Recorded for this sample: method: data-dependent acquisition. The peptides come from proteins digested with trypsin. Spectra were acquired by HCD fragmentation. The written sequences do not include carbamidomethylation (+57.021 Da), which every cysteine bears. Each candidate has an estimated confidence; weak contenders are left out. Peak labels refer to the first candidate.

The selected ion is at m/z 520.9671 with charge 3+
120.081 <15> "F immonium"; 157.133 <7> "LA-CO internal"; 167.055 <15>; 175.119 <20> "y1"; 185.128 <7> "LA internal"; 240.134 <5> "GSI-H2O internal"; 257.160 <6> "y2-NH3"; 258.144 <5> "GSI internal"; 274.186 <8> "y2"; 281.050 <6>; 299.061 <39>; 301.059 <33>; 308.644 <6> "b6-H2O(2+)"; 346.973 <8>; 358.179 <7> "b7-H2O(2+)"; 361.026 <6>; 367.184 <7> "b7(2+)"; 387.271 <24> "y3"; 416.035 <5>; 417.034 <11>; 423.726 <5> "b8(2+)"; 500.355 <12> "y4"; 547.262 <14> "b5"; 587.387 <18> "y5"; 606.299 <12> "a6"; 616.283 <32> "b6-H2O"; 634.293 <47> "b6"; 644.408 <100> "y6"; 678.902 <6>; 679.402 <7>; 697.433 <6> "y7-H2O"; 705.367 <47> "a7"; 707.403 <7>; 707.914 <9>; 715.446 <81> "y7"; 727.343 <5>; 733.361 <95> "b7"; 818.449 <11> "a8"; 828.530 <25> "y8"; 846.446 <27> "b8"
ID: RFGGESVLAGSIIVR, probability 0.99
Molecular formula: C69H117N21O20
Calculated mass: 1559.8784 Da
Precursor error: +0.7 ppm
Intensity explained: 81%
Backbone bonds with an ion: 10 of 14
Residues whose order the peaks leave open: R1-E5